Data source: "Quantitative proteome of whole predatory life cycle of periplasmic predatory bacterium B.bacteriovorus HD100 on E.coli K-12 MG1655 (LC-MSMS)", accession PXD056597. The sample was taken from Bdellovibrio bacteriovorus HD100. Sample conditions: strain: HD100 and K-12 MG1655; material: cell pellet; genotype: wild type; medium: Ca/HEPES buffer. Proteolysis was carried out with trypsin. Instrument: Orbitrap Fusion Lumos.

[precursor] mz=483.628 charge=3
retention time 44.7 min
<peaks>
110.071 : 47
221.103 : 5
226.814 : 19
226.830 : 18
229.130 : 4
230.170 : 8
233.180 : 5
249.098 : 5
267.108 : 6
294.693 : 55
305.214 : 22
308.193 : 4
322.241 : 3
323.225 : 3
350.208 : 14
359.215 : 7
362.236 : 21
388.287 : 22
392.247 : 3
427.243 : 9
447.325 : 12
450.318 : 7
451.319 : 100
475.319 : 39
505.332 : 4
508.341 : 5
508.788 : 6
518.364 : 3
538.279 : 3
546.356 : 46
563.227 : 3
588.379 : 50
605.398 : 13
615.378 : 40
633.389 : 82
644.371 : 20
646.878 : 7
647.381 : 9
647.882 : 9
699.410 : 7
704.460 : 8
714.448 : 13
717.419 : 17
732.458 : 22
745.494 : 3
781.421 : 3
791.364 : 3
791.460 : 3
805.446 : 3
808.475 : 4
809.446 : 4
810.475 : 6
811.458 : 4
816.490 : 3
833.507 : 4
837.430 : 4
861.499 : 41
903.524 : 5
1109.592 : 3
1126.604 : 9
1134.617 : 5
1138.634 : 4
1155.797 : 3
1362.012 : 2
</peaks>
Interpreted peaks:
y1 +K(+304.21): 451.32
y2 +H: 588.38
y2(2+): 294.69
y3 +E: 717.42
y3(2+): 359.22
y4 +V: 816.49
y5 +S: 903.52
b1 +(+304.21)-G: 362.24
b2 +I: 475.32
b3 +A: 546.36
b4 +S: 633.39
b5 +V: 732.46
b6 +E: 861.50
y3-H2O: 699.41
y3-H2O(2+): 350.21
b4-H2O: 615.38
b5-H2O: 714.45
a2: 447.33
a3: 518.36
a5: 704.46
a6: 833.51
internal EH-H2O: 249.10
internal EH: 267.11
Imm-H: 110.07
intact tag: 305.21
Best match: (+304.21)-GIASVEHK(+304.21) - very high
PTMs: a TMTpro tag on the N-terminus and a TMTpro tag on K8 | Molecular formula: C52[13C]14H111N13[15N]4O18 | Calculated mass: 1447.8644 Da | Share of listed intensity explained: 73% | Bonds covered: 7 of 7 | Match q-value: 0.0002 | Order not fixed by the main ion series: none